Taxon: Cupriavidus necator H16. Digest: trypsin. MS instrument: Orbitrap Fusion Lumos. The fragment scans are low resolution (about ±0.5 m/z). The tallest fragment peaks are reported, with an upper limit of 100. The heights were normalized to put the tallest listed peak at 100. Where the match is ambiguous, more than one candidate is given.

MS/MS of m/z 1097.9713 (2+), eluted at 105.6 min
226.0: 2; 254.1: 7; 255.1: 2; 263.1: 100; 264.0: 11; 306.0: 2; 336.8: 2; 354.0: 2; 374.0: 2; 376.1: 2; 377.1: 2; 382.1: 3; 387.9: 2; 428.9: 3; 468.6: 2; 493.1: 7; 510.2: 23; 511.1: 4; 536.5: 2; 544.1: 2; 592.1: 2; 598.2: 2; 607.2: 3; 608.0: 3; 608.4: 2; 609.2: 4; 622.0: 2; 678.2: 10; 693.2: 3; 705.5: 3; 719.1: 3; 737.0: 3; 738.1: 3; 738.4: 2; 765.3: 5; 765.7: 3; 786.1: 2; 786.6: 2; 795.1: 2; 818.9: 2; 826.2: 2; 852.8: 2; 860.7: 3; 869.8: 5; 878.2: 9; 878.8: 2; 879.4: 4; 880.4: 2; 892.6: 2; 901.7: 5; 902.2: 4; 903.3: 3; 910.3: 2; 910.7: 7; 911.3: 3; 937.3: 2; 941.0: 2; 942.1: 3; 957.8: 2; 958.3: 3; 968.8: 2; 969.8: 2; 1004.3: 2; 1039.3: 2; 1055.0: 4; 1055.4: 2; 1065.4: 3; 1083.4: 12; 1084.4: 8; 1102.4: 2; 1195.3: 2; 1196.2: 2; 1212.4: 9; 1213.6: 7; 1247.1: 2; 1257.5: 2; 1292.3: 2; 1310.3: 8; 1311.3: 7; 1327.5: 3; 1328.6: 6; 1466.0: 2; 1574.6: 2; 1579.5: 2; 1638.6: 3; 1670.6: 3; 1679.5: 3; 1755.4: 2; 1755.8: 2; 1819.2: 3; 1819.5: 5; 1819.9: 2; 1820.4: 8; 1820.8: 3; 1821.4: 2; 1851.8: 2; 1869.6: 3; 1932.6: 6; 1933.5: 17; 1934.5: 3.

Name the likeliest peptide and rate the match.
RPQQPASNGFEDM(+15.99)DDDIPF
How sure: very strong

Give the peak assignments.
a_2: 226.0
b_2: 254.1
y_2: 263.1
a_3: 354.0
y_3: 376.1
b_3: 382.1
b_4-NH3: 493.1
b_4: 510.2
b_4 isotope: 511.1
b_5: 607.2
b_6: 678.2
b_7: 765.3
b_8: 879.4
b_8 isotope: 880.4
a_10: 1055.4
b_10-H2O: 1065.4
b_10: 1083.4
b_10 isotope: 1084.4
b_11: 1212.4
b_11 isotope: 1213.6
b_12: 1327.5
b_16: 1819.5
b_17: 1932.6

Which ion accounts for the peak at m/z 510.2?
m/z 510.2 corresponds to b_4, i.e. the first 4 residues (RPQQ), charge 1+.

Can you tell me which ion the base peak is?
m/z 263.1, ion y_2, the last 2 residues (PF), charge 1+.